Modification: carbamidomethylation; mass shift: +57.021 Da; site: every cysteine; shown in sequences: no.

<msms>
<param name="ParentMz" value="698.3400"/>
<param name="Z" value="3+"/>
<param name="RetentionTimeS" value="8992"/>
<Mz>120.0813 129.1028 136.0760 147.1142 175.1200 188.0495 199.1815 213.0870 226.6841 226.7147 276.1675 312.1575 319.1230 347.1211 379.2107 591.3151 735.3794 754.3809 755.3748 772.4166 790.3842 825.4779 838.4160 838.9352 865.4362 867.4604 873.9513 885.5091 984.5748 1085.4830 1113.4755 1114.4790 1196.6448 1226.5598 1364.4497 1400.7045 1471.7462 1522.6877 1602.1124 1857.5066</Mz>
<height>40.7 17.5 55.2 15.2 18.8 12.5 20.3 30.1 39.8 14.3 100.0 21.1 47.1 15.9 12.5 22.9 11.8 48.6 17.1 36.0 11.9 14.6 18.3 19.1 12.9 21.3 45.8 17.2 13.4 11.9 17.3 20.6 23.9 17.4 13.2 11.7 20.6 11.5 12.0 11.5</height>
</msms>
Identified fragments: 136.0760 Y immonium, 175.1200 y1, 276.1675 y2, 319.1230 a2, 347.1211 b2, 591.3151 y5, 754.3809 y6, 865.4362 y16-NH3^2+, 867.4604 y7, 873.9513 y16^2+, 1085.4830 a10, 1113.4755 b10, 1114.4790 b10 13C, 1226.5598 b11
Ranked matches:
- CWAATTTEGLLIYSLDTR with a sodium ion in place of a proton (+21.982 Da); the site is not settled (possible, 40%)
Precursor neutral mass: 2091.998 Da

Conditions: Derived from Homo sapiens. The sample: strain: HEK293T; material: nuclear extract; extract: pull-down with biotinylated G4-containing core promoter DNA; treatment: TMPyP4; dose: 20 µM. Cleavage enzyme: trypsin. Fragment spectra were generated by HCD and measured on Orbitrap Exploris 480.